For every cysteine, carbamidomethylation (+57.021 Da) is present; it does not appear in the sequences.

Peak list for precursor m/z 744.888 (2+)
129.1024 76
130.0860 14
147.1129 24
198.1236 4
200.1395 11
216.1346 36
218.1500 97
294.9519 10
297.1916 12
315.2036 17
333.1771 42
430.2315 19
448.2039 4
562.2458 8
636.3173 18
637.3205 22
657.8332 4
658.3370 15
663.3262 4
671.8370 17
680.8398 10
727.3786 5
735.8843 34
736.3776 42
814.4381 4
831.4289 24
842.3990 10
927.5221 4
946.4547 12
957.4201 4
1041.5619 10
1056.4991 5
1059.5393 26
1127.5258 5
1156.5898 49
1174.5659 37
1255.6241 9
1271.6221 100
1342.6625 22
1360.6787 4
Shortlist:
* SKVDLDRLNDDAK - 99%
Chemical formula: C61H105N19O24 | Share of listed intensity explained: 93% | Backbone bonds with an ion: 11 of 12 | Source protein: Platelet-derived growth factor D (PDGFD, Q9GZP0) | Location: 256-268 | Taxon: Homo sapiens | Observed mass: 1487.761 Da | Stretches of unproven order: S1-K2
Ions assigned: y1-H2O = 129.10, y1-NH3 = 130.09, y1 = 147.11, b2-H2O = 198.12, y2-H2O = 200.14, b2 = 216.13, y2 = 218.15, b3-H2O = 297.19, b3 = 315.20, y3 = 333.18, b4 = 430.23, y4 = 448.20, y5 = 562.25, b11(2+) = 636.32, y11(2+) = 637.32, b6 = 658.34, b12-NH3(2+) = 663.33, b12(2+) = 671.84, parent-H2O(2+) = 735.88, parent-NH3(2+) = 736.38, b7 = 814.44, y7 = 831.43, b8 = 927.52, y8 = 946.45, b9 = 1041.56, y9 = 1059.54, b10 = 1156.59, y10 = 1174.57, y11-H2O = 1255.62, b11 = 1271.62, b12 = 1342.66

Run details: Species sampled: Homo sapiens. Protease for the digest: trypsin. Acquired with HCD fragmentation.